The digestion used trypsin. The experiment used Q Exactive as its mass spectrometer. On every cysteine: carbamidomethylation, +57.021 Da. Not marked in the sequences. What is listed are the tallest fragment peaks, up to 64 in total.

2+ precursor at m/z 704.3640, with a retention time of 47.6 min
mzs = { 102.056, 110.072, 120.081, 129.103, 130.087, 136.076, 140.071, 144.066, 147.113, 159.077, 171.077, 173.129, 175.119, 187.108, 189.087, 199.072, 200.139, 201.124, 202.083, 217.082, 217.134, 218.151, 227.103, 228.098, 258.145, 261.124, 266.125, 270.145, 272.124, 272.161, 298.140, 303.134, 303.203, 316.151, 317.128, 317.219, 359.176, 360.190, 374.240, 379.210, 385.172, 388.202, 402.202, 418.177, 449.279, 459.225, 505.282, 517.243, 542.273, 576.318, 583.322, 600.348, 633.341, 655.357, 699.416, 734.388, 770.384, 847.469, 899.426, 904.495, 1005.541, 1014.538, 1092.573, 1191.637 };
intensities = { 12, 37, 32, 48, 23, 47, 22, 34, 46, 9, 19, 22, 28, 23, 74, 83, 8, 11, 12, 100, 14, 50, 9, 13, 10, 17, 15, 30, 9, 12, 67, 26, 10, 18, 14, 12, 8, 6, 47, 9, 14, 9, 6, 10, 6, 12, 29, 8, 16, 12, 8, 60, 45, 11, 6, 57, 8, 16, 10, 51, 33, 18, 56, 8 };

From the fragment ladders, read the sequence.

In neutral form, the 2+ precursor at m/z 704.3640 has a mass of 1406.713 Da.

From the C-terminus, the y series, with water plus one proton (19.018) as its origin:
y1 147.113: +128.095 = K
y2 218.151: +71.038 = A
y3 317.219: +99.068 = V
y4 374.240: +57.021 = G
y5 505.282: +131.042 = M
y6 576.318: +71.036 = A
y7 633.341: +57.023 = G
y8 734.388: +101.047 = T
y9 847.469: +113.081 = L/I
y10 904.495: +57.026 = G
y11 1005.541: +101.046 = T
y12 1092.573: +87.032 = S
y13 1191.637: +99.064 = V
From the last y ion to the intact peptide (MH+): 216.08 = maybe D + T, or E + S; order not shown

In the b series, reading runs from the N-terminus and begins at a proton (1.007):
b2 217.082: +216.075 = maybe D + T, or E + S; order not shown
b3 316.151: +99.069 = V

Putting the steps together: [gap 216.075]VSTGLTGAMGVAK. This is not a full sequence. Read L as L or I.

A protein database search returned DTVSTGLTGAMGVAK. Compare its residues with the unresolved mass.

Gap 216.075 -> DT (216.075)
Its calculated mass is 1406.708 Da, and the precursor gives 1406.713.

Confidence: confident, 99%
Peak annotations: 129.10 = y1-H2O | 130.09 = y1-NH3 | 147.11 = y1 | 159.08 = internal TG | 187.11 = internal VS | 189.09 = a2 | 199.07 = b2-H2O | 200.14 = y2-H2O | 201.12 = y2-NH3 | 217.08 = b2 | 218.15 = y2 | 272.16 = internal TGL | 298.14 = b3-H2O | 316.15 = b3 | 317.13 = internal GAMG | 317.22 = y3 | 359.18 = internal AMGV | 374.24 = y4 | 385.17 = b4-H2O | 505.28 = y5 | 576.32 = y6 | 633.34 = y7 | 734.39 = y8 | 847.47 = y9 | 904.50 = y10 | 1005.54 = y11 | 1092.57 = y12 | 1191.64 = y13
Probable co-eluting peptide: HQLYIDETVNSNVPTNIR/3 at m/z 705.03, with 175.12 = y1 | 266.13 = b2 | 379.21 = b3 | 542.27 = b4 | 600.35 = y5 | 655.36 = b5 | 699.42 = y6 | 770.38 = b6 | 899.43 = b7 | 1014.54 = y9